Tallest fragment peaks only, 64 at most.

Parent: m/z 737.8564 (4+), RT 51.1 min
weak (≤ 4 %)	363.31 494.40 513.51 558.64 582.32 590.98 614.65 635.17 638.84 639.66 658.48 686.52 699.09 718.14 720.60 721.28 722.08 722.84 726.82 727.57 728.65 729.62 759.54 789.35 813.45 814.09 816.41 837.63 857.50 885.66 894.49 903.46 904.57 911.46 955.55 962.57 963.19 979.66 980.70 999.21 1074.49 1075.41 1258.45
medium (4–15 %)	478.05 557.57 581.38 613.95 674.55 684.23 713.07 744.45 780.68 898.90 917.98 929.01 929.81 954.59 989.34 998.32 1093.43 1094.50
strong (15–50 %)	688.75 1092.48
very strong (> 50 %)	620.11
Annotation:
494.40 → y(4)
581.38 → y(5)
744.45 → y(6)
954.59 → y(8)
478.05 → y(8)(2+)
513.51 → y(9)(2+)
699.09 → y(12)(2+)
780.68 → y(13)(2+)
929.01 → y(16)(2+)
620.11 → y(16)(3+)
674.55 → b(7)
789.35 → b(8)
1092.48 → b(11)
962.57 → b(18)(2+)
1074.49 → b(11)-18
582.32 → y(5) 13C
955.55 → y(8) 13C
1075.41 → b(11)-18 13C
1093.43 → b(11) 13C
Candidate: TPGPGTYDTSDPSIYKDKAPLYSMTSR - near certain
PTMs: none
Monoisotopic mass: 2947.3910 Da
Mass error: +1.9 ppm
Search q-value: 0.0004
Observed mass: 2947.396 Da
Order taken from the database: T1-Y7, T9-D11, P12-I14, K16-K18, P20-L21, M24-R27

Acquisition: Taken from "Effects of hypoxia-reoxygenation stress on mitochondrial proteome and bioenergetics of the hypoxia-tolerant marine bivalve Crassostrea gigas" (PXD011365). Sampled organism(s): Magallana gigas. Experimental condition: material: gill mitochondria. Digested with trypsin. The spectra were recorded with CID fragmentation. Fragments were measured at unit resolution, so match them within 0.5 m/z.